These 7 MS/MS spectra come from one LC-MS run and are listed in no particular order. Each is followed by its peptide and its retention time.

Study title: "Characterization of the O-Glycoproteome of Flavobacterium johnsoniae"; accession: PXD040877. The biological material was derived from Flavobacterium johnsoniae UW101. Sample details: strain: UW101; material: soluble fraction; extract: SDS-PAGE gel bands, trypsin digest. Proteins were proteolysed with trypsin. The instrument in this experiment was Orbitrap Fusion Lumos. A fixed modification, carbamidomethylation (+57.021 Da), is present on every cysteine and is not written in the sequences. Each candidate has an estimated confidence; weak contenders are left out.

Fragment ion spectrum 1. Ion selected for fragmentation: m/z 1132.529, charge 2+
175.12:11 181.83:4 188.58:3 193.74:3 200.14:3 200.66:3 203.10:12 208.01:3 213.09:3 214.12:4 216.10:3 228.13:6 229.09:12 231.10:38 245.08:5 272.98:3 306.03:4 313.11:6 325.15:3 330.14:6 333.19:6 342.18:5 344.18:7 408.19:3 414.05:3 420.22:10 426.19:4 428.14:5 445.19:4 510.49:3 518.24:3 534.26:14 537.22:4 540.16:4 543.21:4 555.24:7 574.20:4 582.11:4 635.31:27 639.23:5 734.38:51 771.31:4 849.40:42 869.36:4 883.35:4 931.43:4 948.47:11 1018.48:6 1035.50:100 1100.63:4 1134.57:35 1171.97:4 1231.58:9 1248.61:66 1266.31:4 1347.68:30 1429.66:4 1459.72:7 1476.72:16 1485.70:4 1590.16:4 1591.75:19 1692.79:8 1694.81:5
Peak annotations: {"y1": 175.12, "y3": 333.19, "y4": 420.22, "y5": 534.26, "y6": 635.31, "y7": 734.38, "y8": 849.40, "y9": 948.47, "y10": 1035.50, "y11": 1134.57, "y12": 1248.61, "y13": 1347.68, "y14": 1476.72, "y15": 1591.75, "y16": 1692.79, "b2": 231.10, "b3": 344.18, "y12-NH3": 1231.58, "b2-H2O": 213.09, "b5-NH3": 555.24, "b7-NH3": 771.31, "a2": 203.10, "int. IN-CO": 200.14, "int. VN": 214.12, "int. NT": 216.10, "int. IN": 228.13, "int. NN": 229.09, "int. DE": 245.08, "int. NNT": 330.14, "int. INN": 342.18, "int. TDEV": 445.19}
Candidate peptides:
* TEINNTDEVNVSVDVTNSGTR	confident, 99%
RT: 31.7 min

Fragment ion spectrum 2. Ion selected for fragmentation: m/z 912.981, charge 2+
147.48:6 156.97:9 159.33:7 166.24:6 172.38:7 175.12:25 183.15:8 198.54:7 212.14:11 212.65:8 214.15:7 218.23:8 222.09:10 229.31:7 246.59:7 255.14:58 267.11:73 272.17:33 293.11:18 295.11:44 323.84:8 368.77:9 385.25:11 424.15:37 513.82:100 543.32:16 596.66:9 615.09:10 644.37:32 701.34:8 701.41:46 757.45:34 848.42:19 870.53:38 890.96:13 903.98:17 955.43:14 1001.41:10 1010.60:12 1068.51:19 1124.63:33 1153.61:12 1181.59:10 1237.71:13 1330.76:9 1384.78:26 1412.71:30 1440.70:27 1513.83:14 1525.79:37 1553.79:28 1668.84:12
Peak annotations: {"y1": 175.12, "y2": 272.17, "y3": 385.25, "y5": 543.32, "y6": 644.37, "y7": 757.45, "y8": 870.53, "y9^2": 513.82, "y12^2": 701.41, "b2": 295.11, "b3": 424.15, "b7": 955.43, "b8": 1068.51, "b9": 1181.59, "b12": 1440.70, "b13": 1553.79, "y2-NH3": 255.14, "y10-NH3": 1124.63, "y11-NH3": 1237.71, "y12-NH3": 1384.78, "y13-NH3": 1513.83, "a2": 267.11, "a12": 1412.71, "a13": 1525.79, "precursor-H2O^2": 903.98, "int. YE": 293.11}
Candidate peptides:
* MYEFLDRLITSALPR	confident, 99%
RT: 45.4 min

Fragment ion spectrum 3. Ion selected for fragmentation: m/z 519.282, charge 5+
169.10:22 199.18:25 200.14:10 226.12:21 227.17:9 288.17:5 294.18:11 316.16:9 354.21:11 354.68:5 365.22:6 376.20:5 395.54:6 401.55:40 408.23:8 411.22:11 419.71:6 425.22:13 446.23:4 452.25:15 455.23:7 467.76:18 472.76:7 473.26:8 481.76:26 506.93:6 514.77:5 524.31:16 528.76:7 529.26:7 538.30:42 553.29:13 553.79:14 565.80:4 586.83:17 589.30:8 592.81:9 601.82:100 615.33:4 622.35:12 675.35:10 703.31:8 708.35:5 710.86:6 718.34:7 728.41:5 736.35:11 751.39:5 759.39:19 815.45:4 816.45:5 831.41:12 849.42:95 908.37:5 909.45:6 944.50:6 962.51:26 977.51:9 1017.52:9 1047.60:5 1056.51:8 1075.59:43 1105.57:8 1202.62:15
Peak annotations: {"y2": 294.18, "y3": 365.22, "y4": 452.25, "y5": 589.30, "y7": 849.42, "y7^2": 425.22, "y8": 977.51, "y10": 1105.57, "y10^2": 553.29, "y11": 1202.62, "y11^2": 601.82, "y11^3": 401.55, "y12^2": 675.35, "y13^2": 710.86, "y14^2": 759.39, "y20^3": 751.39, "b2": 227.17, "b6": 728.41, "b7": 815.45, "b7^2": 408.23, "b8": 962.51, "b8^2": 481.76, "b9": 1075.59, "b9^2": 538.30, "b10^2": 586.83, "b11^2": 622.35, "y7-H2O": 831.41, "y11-H2O^2": 592.81, "b8-H2O": 944.50, "b8-H2O^2": 472.76, "a2": 199.18, "a9": 1047.60, "int. PA": 169.10, "int. AK": 200.14, "int. PGA": 226.12, "int. PAF": 316.16, "int. PGAK": 354.21, "int. PYHSAF": 703.31, "y10^2 iso1": 553.79}
Candidate peptides:
* IINIHHSFLPAFPGAKPYHSAFK	confident, 99%
RT: 31.0 min

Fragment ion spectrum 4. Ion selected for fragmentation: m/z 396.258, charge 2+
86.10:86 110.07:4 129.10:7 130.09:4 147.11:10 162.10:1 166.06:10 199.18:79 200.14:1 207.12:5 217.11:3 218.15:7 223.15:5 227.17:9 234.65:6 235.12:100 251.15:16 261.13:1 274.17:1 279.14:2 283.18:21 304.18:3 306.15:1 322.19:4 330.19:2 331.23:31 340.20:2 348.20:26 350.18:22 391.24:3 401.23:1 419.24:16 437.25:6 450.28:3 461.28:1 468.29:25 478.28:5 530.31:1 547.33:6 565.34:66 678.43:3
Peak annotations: {"y1": 147.11, "y2": 218.15, "y3": 331.23, "y4": 468.29, "y4^2": 234.65, "y5": 565.34, "y5^2": 283.18, "y6": 678.43, "b2": 227.17, "b4": 461.28, "y1-H2O": 129.10, "y1-NH3": 130.09, "y2-H2O": 200.14, "y4-H2O": 450.28, "a2": 199.18, "int. PH-CO": 207.12, "int. HL-CO": 223.15, "int. PH": 235.12, "int. HL": 251.15, "int. HLA": 322.19, "int. LPH": 348.20, "int. PHLA": 419.24, "L/I immonium": 86.10, "H immonium": 110.07}
Candidate peptides:
* LLPHLAK	confident, 99%
RT: 23.9 min

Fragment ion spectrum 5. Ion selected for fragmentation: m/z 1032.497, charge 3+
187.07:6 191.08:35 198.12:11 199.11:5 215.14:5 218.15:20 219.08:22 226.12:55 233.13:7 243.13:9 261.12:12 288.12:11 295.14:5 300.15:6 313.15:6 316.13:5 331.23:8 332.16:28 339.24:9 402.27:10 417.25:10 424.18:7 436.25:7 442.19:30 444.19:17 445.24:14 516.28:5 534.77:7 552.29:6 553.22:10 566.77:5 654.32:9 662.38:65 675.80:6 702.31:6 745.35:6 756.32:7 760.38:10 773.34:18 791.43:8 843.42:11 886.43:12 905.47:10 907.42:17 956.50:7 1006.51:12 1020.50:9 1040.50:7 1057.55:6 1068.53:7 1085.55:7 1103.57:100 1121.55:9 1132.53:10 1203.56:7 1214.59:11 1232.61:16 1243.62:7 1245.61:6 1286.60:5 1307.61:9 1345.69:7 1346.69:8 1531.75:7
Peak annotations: {"y2": 218.15, "y3": 331.23, "y4": 402.27, "y6": 662.38, "y7": 791.43, "y8": 905.47, "y9": 1006.51, "y10": 1103.57, "y10^2": 552.29, "y11": 1232.61, "y12": 1345.69, "y14": 1531.75, "b2": 219.08, "b3": 316.13, "b4": 444.19, "b6": 654.32, "b9": 1040.50, "b10": 1203.56, "b11^2": 675.80, "y10-H2O": 1085.55, "y11-H2O": 1214.59, "b11-CH4SO": 1286.60, "a2": 191.08, "int. GE": 187.07, "int. PQ-CO": 198.12, "int. PT": 199.11, "int. LT": 215.14, "int. PQ": 226.12, "int. EL": 243.13, "int. M[Oxidation]L": 261.12, "int. TGE": 288.12, "int. PTN-H2O": 295.14, "int. GEL": 300.15, "int. PTN": 313.15, "int. PYA": 332.16, "int. PLK": 339.24, "int. PQPL": 436.25, "int. EPTN": 442.19, "int. PYAI": 445.24, "int. PYAIA": 516.28, "int. PTNEPY": 702.31, "int. PLKEEY": 760.38, "y12 iso1": 1346.69}
Candidate peptides:
* M[Oxidation]APQPLKEEYM[Oxidation]LTGELEPTNEPYAIAK	confident, 99%
RT: 36.1 min

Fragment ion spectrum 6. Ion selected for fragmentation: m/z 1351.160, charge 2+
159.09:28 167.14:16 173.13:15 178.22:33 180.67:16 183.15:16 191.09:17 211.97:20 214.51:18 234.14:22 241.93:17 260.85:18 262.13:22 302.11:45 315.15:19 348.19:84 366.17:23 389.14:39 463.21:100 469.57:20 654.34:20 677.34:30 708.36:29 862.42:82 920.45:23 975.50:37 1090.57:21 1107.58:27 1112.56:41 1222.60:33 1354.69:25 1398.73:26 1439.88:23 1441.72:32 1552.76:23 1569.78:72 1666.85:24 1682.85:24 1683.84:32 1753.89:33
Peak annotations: {"y2": 234.14, "y3": 348.19, "y4": 463.21, "y6": 677.34, "y8": 862.42, "y9": 975.50, "y10": 1112.56, "y12": 1354.69, "y13": 1441.72, "y15": 1569.78, "y16": 1682.85, "y17": 1753.89, "b2": 302.11, "b3": 389.14, "y15-NH3": 1552.76, "W immonium": 159.09, "y16 iso1": 1683.84}
Candidate peptides:
* WDSLGEFLALGASLEHLGQTLDNSK	fairly confident, 90%
RT: 52.3 min

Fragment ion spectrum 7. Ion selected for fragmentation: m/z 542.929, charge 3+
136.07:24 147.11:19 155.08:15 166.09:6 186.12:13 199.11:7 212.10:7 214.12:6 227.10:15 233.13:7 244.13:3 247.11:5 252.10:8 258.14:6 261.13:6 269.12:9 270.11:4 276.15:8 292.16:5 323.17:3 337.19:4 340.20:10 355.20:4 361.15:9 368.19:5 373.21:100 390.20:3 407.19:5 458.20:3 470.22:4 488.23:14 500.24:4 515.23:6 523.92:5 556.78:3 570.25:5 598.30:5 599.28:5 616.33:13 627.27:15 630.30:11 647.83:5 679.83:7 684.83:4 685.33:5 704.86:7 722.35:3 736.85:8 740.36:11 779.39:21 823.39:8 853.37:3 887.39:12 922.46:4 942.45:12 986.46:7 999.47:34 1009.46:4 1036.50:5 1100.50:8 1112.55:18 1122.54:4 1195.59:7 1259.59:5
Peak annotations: {"y1": 147.11, "y2": 276.15, "y3": 373.21, "y4": 488.23, "y5": 616.33, "y6": 779.39, "y6^2": 390.20, "y7": 942.45, "y8": 999.47, "y8^2": 500.24, "y9": 1112.55, "y9^2": 556.78, "y10": 1259.59, "y10^2": 630.30, "y11^2": 679.83, "y12^2": 736.85, "y13^3": 523.92, "b2": 155.08, "b3": 269.12, "b4": 368.19, "b5": 515.23, "b7": 685.33, "y2-H2O": 258.14, "y3-H2O": 355.20, "y4-H2O": 470.22, "y10-CH4SO": 1195.59, "y10-CH4SO^2": 598.30, "y11-CH4SO^2": 647.83, "y12-CH4SO^2": 704.86, "b3-NH3": 252.10, "a4": 340.20, "int. NV-CO": 186.12, "int. PE-CO": 199.11, "int. PN": 212.10, "int. NV": 214.12, "int. PE": 227.10, "int. M[Oxidation]L-CO": 233.13, "int. KD": 244.13, "int. VM[Oxidation]": 247.11, "int. M[Oxidation]L": 261.13, "int. YK": 292.16, "int. NVM[Oxidation]": 361.15, "int. YKD": 407.19, "int. PNVM[Oxidation]": 458.20, "int. YYKD": 570.25, "Y immonium": 136.07}
Candidate peptides:
* GPNVM[Oxidation]LGYYKDPEK	confident, 99%
RT: 26.4 min